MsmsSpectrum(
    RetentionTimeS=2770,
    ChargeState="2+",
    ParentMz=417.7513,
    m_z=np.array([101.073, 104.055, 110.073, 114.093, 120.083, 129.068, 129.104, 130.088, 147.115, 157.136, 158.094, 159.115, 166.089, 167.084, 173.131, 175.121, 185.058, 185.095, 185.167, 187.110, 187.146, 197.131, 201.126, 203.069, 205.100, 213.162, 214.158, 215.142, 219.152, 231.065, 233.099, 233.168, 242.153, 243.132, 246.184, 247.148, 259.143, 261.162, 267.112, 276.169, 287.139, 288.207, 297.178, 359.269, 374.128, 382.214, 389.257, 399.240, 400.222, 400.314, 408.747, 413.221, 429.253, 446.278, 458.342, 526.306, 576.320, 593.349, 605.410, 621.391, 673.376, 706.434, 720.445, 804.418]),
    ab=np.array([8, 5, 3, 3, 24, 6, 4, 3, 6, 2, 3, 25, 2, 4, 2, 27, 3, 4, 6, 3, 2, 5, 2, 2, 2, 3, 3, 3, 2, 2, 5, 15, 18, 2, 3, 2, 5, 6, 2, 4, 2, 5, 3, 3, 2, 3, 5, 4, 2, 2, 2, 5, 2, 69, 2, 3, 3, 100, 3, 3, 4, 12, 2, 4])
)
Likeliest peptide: GAIFGITR
Chance of being right: 0.50
Other possibilities: GAIFGLTR - 0.50
Peak labels for the first candidate: {"175.121": "y1", "276.169": "y2", "389.257": "y3", "446.278": "y4", "593.349": "y5", "297.178": "y5^2", "706.434": "y6", "129.068": "b2", "242.153": "b3", "158.094": "y1-NH3", "259.143": "y2-NH3", "429.253": "y4-NH3", "576.320": "y5-NH3", "101.073": "a2", "214.158": "a3", "408.747": "p-H2O^2", "187.146": "internal IT-CO", "197.131": "internal IT-H2O", "205.100": "internal FG", "215.142": "internal IT", "233.168": "internal IF-CO", "261.162": "internal IF", "120.083": "imm(F)"}

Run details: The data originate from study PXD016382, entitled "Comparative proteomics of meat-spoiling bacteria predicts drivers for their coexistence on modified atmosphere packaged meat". The sample: material: bacterial cells; medium: meat simulation medium; time: exponential growth phase. Peptides were produced with trypsin as the protease. Which instrument and fragmentation? Q Exactive HF-X and HCD.